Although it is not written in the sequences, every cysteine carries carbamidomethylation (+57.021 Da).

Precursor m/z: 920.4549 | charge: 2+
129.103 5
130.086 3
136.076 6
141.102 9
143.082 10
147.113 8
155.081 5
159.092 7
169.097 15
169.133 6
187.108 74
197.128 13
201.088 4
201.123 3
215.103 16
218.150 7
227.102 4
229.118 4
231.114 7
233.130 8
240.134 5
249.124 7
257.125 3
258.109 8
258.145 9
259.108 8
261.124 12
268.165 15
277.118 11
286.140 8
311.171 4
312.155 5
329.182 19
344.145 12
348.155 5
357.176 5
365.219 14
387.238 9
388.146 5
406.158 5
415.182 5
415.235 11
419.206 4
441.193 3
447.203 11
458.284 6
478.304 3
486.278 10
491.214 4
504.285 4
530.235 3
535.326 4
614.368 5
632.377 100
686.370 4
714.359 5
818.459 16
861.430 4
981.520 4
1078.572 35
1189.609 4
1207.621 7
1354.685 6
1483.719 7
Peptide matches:
- AAN[Deamidated]VEFEPYWPGLFAK [98%]
PTMs: deamidation on N3 | Monoisotopic mass: 1838.8879 Da | Precursor error: +4.0 ppm | Explained intensity: 55% | Backbone bonds with an ion: 14 of 15 | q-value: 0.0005 | Neutral mass: 1838.895 Da | Residues the ladder does not order: none
Annotation: 129.103 [y1-H2O], 130.086 [y1-NH3], 136.076 [imm. Y], 143.082 [b2], 147.113 [y1], 159.092 [imm. W], 201.123 [y2-NH3], 218.150 [y2], 258.109 [b3], 268.165 [internal PGL], 286.140 [internal AN[Deamidated]V], 329.182 [a4], 344.145 [internal N[Deamidated]VE], 357.176 [b4], 365.219 [y3], 406.158 [internal EFE], 415.182 [internal AN[Deamidated]VE], 415.235 [internal PGLF], 447.203 [internal PYW], 478.304 [y4], 491.214 [internal N[Deamidated]VEF], 535.326 [y5], 632.377 [y6], 714.359 [internal PYWPGL], 818.459 [y7], 981.520 [y8], 1078.572 [y9], 1189.609 [y10-H2O], 1207.621 [y10], 1354.685 [y11], 1483.719 [y12]

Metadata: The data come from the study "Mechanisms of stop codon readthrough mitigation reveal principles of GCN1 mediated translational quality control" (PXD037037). Species in the dataset: Caenorhabditis elegans and Homo sapiens. Protease: trypsin. The instrument in this experiment was Q Exactive HF; ions were fragmented by HCD.